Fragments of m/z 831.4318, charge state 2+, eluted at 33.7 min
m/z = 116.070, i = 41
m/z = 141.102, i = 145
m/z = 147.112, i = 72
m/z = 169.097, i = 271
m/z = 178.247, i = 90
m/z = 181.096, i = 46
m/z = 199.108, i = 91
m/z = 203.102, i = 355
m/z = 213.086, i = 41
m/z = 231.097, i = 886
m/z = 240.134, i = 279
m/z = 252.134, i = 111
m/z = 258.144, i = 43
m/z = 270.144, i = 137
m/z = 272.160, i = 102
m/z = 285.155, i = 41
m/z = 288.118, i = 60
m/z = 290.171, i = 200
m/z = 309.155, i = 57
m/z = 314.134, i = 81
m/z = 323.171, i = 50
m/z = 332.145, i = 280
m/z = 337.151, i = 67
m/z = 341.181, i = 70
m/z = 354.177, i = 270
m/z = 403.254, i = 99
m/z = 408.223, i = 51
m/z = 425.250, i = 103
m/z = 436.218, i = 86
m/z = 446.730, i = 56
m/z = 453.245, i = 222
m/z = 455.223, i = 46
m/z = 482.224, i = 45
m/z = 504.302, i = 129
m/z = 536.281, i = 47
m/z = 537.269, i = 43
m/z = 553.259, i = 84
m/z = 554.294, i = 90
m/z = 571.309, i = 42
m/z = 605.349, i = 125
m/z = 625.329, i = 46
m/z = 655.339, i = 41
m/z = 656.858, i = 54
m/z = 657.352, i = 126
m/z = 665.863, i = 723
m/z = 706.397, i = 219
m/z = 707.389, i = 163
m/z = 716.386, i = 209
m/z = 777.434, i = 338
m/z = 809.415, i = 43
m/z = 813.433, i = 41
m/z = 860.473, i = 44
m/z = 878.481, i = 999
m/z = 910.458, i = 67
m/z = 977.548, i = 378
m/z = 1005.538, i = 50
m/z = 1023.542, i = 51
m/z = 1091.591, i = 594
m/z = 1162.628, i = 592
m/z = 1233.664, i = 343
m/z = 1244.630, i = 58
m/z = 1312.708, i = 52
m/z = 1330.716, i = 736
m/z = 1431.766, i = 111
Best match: TETPAANVTATTTIE[Methyl]K - high
Elemental formula: C70H120N18O28; Calculated mass: 1660.8519 Da; Error: -1.7 ppm; Share of listed intensity explained: 87%; Bond coverage: 14 of 15; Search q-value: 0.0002; Precursor neutral mass: 1660.849 Da; Order not shown by the fragments: T1-E2
Matched peaks:
m/z = 116.070, i = 41, ann = n/a
m/z = 141.102, i = 145, ann = int(PA-CO)
m/z = 147.112, i = 72, ann = y_1
m/z = 169.097, i = 271, ann = int(PA)
m/z = 178.247, i = 90, ann = n/a
m/z = 181.096, i = 46, ann = int(TP-H2O)
m/z = 199.108, i = 91, ann = int(TP)
m/z = 203.102, i = 355, ann = a_2
m/z = 213.086, i = 41, ann = b_2-H2O
m/z = 231.097, i = 886, ann = b_2
m/z = 240.134, i = 279, ann = int(PAA)
m/z = 252.134, i = 111, ann = int(TPA-H2O)
m/z = 258.144, i = 43, ann = n/a
m/z = 270.144, i = 137, ann = int(TPA)
m/z = 272.160, i = 102, ann = y_2-H2O
m/z = 285.155, i = 41, ann = int(ANV)
m/z = 288.118, i = 60, ann = n/a
m/z = 290.171, i = 200, ann = y_2
m/z = 309.155, i = 57, ann = n/a
m/z = 314.134, i = 81, ann = b_3-H2O
m/z = 323.171, i = 50, ann = n/a
m/z = 332.145, i = 280, ann = b_3
m/z = 337.151, i = 67, ann = n/a
m/z = 341.181, i = 70, ann = int(TPAA)
m/z = 354.177, i = 270, ann = int(PAAN)
m/z = 403.254, i = 99, ann = y_3
m/z = 408.223, i = 51, ann = n/a
m/z = 425.250, i = 103, ann = n/a
m/z = 436.218, i = 86, ann = n/a
m/z = 446.730, i = 56, ann = n/a
m/z = 453.245, i = 222, ann = int(PAANV)
m/z = 455.223, i = 46, ann = n/a
m/z = 482.224, i = 45, ann = b_5-H2O
m/z = 504.302, i = 129, ann = y_4
m/z = 536.281, i = 47, ann = n/a
m/z = 537.269, i = 43, ann = n/a
m/z = 553.259, i = 84, ann = b_6-H2O
m/z = 554.294, i = 90, ann = int(PAANVT)
m/z = 571.309, i = 42, ann = n/a
m/z = 605.349, i = 125, ann = y_5
m/z = 625.329, i = 46, ann = n/a
m/z = 655.339, i = 41, ann = n/a
m/z = 656.858, i = 54, ann = y_13-H2O++
m/z = 657.352, i = 126, ann = y_13-NH3++
m/z = 665.863, i = 723, ann = y_13++
m/z = 706.397, i = 219, ann = y_6
m/z = 707.389, i = 163, ann = n/a
m/z = 716.386, i = 209, ann = y_14++
m/z = 777.434, i = 338, ann = y_7
m/z = 809.415, i = 43, ann = n/a
m/z = 813.433, i = 41, ann = n/a
m/z = 860.473, i = 44, ann = y_8-H2O
m/z = 878.481, i = 999, ann = y_8
m/z = 910.458, i = 67, ann = n/a
m/z = 977.548, i = 378, ann = y_9
m/z = 1005.538, i = 50, ann = n/a
m/z = 1023.542, i = 51, ann = n/a
m/z = 1091.591, i = 594, ann = y_10
m/z = 1162.628, i = 592, ann = y_11
m/z = 1233.664, i = 343, ann = y_12
m/z = 1244.630, i = 58, ann = n/a
m/z = 1312.708, i = 52, ann = y_13-H2O
m/z = 1330.716, i = 736, ann = y_13
m/z = 1431.766, i = 111, ann = y_14

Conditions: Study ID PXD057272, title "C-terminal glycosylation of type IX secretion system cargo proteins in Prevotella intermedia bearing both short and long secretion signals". Source species: Prevotella intermedia ATCC 25611 = DSM 20706. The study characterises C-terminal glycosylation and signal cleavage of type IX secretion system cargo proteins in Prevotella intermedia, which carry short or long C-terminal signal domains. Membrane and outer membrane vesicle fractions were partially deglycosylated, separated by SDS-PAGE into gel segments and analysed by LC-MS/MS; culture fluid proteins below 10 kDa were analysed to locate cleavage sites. The protein sample was treated with trypsin for digestion. MS2 spectra: HCD, acquired on Orbitrap Fusion Lumos.